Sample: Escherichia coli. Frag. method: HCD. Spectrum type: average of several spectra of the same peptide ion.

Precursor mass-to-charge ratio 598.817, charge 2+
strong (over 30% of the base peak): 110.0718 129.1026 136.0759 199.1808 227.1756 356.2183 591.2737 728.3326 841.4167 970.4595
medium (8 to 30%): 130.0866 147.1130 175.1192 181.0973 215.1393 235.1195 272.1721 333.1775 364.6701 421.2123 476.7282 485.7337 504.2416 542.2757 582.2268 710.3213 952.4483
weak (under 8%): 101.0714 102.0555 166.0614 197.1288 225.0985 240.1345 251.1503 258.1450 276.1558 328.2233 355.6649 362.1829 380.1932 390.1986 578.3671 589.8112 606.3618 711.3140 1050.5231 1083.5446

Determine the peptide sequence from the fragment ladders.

Converting the precursor at m/z 598.817 (2+) to neutral mass gives 1195.619 Da.

y series, C-terminal end first, starting from the mass of water plus a proton (19.018):
y1 147.1130: +128.0952 = K
y2 276.1558: +129.0428 = E
y3 333.1775: +57.0217 = G
y4 390.1986: +57.0211 = G
y5 504.2416: +114.0430 = N
y6 591.2737: +87.0321 = S
y7 728.3326: +137.0589 = H
y8 841.4167: +113.0841 = L/I
y9 970.4595: +129.0428 = E
y10 1083.5446: +113.0851 = L/I
Remainder from the last y ion to MH+: 113.08 = L/I

b ladder from the N-terminus, baseline proton = 1.007:
b2 227.1756: +226.1683 = possibly L/I + L/I
b3 356.2183: +129.0427 = E
b5 606.3618: +250.1435 = a mass that would fit H + L/I
b ion 1050.5231: +444.1613 = a gap (residues unknown)
Final b -> MH+ less water: 128.09 = K

LLEIHSNGGEK matches; calculated mass 1195.620 Da. These steps cannot tell L from I.

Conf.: 0.99
Identified fragments:
ion	m/z
Imm-E	102.0555
Imm-H	110.0718
y1-H2O+	129.1026
y1-NH3+	130.0866
y1+	147.1130
a2+	199.1808
HS internal	225.0985
b2+	227.1756
IH internal	251.1503
y2-H2O+	258.1450
y2+	276.1558
a3+	328.2233
y3+	333.1775
y7-H2O++	355.6649
b3+	356.2183
EIH-H2O internal	362.1829
y7++	364.6701
EIH internal	380.1932
y4+	390.1986
y8++	421.2123
y9-H2O++	476.7282
y9++	485.7337
y5+	504.2416
y10++	542.2757
a5+	578.3671
precursor-H2O++	589.8112
y6+	591.2737
b5+	606.3618
y7-H2O+	710.3213
y7-H2O+ 13C	711.3140
y7+	728.3326
y8+	841.4167
y9-H2O+	952.4483
y9+	970.4595
b10+	1050.5231
y10+	1083.5446